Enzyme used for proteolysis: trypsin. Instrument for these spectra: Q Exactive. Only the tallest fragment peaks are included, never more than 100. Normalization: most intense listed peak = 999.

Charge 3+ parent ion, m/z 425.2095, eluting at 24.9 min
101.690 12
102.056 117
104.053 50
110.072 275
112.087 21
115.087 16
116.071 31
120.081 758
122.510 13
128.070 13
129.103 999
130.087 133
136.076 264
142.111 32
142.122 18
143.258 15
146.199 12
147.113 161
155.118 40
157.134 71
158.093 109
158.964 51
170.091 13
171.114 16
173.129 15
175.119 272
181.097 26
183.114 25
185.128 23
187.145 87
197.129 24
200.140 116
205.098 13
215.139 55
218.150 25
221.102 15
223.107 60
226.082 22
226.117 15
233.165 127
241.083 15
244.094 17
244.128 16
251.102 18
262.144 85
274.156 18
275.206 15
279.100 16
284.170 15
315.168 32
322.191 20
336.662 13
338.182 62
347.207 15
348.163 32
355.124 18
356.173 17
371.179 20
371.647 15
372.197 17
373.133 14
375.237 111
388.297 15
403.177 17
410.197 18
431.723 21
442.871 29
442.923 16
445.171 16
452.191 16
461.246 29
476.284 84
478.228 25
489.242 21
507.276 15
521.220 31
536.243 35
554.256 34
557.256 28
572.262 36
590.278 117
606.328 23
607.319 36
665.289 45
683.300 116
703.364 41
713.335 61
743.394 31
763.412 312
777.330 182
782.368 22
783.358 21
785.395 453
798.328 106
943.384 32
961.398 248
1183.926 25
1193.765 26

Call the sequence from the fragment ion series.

Precursor: m/z 425.2095; charge: 3+; neutral mass: 1272.607 Da.

y ions read from the C-terminal end; the starting point is water plus a proton (19.018):
y1 175.119: +156.101 = R
y2 338.182: +163.063 = Y
y4 554.256: +216.074 = a gap (could be D + T, or E + S, in either order)
y5 683.300: +129.044 = E
y6 798.328: +115.028 = D
y7 961.398: +163.070 = Y
The last y ion falls 312.22 short of MH+, which corresponds to perhaps R + R

The b ions, taken from the N-terminus, build up from a proton (1.007):
b2 185.128: +184.121 = a gap (could be A + L/I, in either order)
b4 476.284: +291.156 = a gap (could be K + Y, in either order)

Across the two ladders, b 185.128 to the complement of y 961.398: 128.10 = K

Partial sequence: [184.121]KYDE[216.074]YR.

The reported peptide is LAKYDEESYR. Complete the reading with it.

The gap of 184.121 is LA, calculated 184.121.
The gap of 216.074 is ES, calculated 216.075.
Whole peptide: calculated 1272.599 Da, measured 1272.607.

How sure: high
Interpreted peaks: 175.12 y1; 338.18 y2; 554.26 y4; 683.30 y5; 798.33 y6; 961.40 y7; 185.13 b2; 476.28 b4; 158.09 y1-NH3; 536.24 y4-H2O; 665.29 y5-H2O; 943.38 y7-H2O; 157.13 a2; 478.23 internal AKYD; 102.06 E immonium; 112.09 R-NH3 immonium; 136.08 Y immonium